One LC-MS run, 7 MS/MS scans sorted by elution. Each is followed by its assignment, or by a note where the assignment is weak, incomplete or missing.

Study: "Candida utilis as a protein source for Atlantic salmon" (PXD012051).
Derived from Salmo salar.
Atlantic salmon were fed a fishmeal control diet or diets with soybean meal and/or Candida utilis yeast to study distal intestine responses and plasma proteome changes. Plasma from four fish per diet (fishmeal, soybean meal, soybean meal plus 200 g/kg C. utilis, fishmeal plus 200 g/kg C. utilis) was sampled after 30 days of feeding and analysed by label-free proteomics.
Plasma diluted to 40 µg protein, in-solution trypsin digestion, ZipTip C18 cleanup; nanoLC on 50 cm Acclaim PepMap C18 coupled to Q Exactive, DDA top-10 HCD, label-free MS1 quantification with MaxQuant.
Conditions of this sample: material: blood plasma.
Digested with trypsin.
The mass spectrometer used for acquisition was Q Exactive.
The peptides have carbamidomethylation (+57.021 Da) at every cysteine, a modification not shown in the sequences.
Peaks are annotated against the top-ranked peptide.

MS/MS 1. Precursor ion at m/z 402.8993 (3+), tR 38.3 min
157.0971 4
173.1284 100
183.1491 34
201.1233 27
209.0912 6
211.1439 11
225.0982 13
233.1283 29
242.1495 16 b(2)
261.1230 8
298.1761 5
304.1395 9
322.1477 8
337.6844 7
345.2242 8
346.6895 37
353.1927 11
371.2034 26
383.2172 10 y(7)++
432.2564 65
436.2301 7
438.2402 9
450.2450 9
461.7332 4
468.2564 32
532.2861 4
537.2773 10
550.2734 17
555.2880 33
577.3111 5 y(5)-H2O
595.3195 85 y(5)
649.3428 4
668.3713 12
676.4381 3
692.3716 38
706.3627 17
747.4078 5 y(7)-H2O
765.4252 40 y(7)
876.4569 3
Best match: QLTVGLPPEPR
Confidence: weak, 45%

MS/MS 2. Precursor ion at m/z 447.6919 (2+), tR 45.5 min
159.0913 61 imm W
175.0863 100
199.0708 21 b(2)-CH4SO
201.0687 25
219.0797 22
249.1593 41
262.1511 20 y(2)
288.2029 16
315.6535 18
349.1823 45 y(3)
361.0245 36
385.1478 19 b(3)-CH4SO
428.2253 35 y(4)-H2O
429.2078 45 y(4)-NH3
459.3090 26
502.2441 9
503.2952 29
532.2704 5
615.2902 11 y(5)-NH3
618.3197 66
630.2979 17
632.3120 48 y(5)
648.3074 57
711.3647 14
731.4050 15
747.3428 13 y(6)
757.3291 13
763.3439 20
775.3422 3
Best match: M(+15.99)DWPSSR
Confidence: very strong, 98%
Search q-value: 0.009

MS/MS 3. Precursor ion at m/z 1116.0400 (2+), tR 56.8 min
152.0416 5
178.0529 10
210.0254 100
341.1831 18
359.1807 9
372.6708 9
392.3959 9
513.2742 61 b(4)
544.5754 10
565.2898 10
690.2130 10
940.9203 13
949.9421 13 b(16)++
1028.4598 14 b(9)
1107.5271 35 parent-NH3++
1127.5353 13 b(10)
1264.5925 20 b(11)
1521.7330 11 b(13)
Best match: RLQDGEEAEVHKEFETWK
Confidence: strong, 90%
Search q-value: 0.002

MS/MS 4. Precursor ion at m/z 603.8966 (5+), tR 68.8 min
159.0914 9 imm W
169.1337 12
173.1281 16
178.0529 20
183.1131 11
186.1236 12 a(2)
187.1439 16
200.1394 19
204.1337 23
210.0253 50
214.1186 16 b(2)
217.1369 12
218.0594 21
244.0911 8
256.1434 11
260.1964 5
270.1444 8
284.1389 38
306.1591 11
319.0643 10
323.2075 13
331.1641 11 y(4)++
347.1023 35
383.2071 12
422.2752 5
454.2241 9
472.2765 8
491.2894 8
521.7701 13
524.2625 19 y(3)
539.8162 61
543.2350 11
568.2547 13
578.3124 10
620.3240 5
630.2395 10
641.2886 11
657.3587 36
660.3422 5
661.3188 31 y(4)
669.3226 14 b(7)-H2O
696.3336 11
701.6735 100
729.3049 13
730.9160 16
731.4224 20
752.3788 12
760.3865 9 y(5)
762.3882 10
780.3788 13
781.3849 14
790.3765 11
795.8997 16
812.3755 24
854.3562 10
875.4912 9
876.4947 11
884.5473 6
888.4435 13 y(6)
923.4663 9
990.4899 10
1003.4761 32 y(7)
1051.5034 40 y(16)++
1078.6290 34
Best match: VNEGSTVNLPCERPPFSKDQVHWYR
Confidence: strong, 90%
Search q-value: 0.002

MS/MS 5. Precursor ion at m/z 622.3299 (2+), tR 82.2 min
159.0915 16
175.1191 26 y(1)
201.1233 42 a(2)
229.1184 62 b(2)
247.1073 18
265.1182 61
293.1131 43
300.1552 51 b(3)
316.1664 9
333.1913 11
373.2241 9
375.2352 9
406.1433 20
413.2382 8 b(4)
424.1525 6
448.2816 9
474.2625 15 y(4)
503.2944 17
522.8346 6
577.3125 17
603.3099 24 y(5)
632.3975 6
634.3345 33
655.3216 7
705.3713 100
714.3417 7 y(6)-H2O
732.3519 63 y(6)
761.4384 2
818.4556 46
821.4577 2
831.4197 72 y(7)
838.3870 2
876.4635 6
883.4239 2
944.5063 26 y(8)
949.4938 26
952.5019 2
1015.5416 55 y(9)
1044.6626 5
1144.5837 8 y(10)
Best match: VEALVEELEGR
Confidence: very strong, 99%
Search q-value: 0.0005
Probable co-eluting peptide: EYMIAMQSLR (2+), giving b(2) 293.1131, y(3) 375.2352, b(3) 424.1525, y(4) 503.2944, y(5) 634.3345, y(6) 705.3713, y(7) 818.4556, y(8) 949.4938

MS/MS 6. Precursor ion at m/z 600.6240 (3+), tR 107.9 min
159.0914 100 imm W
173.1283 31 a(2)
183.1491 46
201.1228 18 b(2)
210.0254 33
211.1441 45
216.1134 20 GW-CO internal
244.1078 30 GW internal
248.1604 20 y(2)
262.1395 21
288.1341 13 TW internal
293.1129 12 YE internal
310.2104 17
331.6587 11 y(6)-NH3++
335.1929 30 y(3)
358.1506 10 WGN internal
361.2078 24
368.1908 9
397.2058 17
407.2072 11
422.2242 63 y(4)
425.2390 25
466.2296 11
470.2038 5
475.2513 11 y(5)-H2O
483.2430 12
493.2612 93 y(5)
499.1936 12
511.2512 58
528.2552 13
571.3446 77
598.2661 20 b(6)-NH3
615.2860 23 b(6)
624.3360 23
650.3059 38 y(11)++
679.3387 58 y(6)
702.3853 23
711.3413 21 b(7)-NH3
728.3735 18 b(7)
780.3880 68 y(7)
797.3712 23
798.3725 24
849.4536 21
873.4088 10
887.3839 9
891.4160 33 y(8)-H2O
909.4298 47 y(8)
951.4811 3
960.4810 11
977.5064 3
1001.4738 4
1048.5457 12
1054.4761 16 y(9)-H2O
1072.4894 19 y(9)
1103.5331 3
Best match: VTGWGNLYETWASSTK
Confidence: very strong, 99%
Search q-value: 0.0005

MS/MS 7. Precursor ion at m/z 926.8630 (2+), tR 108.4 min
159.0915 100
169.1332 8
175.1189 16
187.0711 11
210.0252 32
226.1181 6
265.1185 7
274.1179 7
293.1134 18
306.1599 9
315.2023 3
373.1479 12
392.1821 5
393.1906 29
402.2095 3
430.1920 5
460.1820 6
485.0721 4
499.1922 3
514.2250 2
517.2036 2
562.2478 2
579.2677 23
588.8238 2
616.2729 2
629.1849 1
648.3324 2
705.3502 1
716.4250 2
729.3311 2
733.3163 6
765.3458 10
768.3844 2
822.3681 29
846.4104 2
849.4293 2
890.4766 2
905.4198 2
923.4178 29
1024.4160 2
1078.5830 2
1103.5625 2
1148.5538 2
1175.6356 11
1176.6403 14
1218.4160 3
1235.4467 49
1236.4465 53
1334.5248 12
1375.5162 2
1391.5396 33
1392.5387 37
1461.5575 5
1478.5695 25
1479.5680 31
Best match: no peptide assigned